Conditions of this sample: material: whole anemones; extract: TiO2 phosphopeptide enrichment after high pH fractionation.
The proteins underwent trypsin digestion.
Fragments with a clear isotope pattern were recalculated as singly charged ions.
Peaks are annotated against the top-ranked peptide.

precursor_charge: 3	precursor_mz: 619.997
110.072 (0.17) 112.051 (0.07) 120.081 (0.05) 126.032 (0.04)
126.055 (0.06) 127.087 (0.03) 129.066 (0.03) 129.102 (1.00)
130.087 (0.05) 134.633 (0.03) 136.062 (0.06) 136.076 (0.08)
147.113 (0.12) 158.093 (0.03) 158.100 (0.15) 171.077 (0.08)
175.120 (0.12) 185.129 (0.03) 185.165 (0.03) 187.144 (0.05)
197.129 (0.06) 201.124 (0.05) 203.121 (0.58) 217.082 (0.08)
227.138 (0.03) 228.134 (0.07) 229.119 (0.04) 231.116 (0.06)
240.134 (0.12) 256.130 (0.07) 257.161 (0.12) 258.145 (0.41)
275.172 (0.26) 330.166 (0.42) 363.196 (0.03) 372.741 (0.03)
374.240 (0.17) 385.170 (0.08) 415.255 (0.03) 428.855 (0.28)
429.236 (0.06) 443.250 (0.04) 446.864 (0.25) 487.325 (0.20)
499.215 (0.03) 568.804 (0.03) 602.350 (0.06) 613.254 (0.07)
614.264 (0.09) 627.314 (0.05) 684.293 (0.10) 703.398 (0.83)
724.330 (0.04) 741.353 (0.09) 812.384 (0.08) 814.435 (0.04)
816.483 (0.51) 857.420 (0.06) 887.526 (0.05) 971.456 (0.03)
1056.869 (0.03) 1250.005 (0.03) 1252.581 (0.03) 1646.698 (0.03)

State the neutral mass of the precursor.
1856.969 Da, i.e. (m/z − 1.00728) × 3.

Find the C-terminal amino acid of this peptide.
Lysine, K.

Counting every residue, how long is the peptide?
Residues: 17.

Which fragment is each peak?
147.113 [y1], 275.172 [y2], 374.240 [y3], 487.325 [y4], 602.350 [y5], 703.398 [y6], 816.483 [y7], 887.526 [y8], 814.435 [y15^2], 231.116 [b2], 857.420 [b8], 971.456 [b9], 129.102 [y1-H2O], 130.087 [y1-NH3], 257.161 [y2-H2O], 258.145 [y2-NH3], 203.121 [a2], 185.129 [internal AI], 201.124 [internal DL-CO], 217.082 [internal TD], 228.134 [internal VQ], 229.119 [internal DL], 256.130 [internal PGT], 330.166 [internal ITD], 385.170 [internal PGTE], 429.236 [internal TDLV], 443.250 [internal ITDL], 499.215 [internal PGTEN], 613.254 [internal PGTENN]

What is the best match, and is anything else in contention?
{"MVKPGTENNAITDLVQK": "99%"}

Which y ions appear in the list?
y1, y2, y3, y4, y5, y6, y7, y8 and y15.

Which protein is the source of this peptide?
Peptidase M24 domain-containing protein (A0A913WWG4), residues 160 to 176.

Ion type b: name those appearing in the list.
b2, b8 and b9.

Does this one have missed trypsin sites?
No missed sites.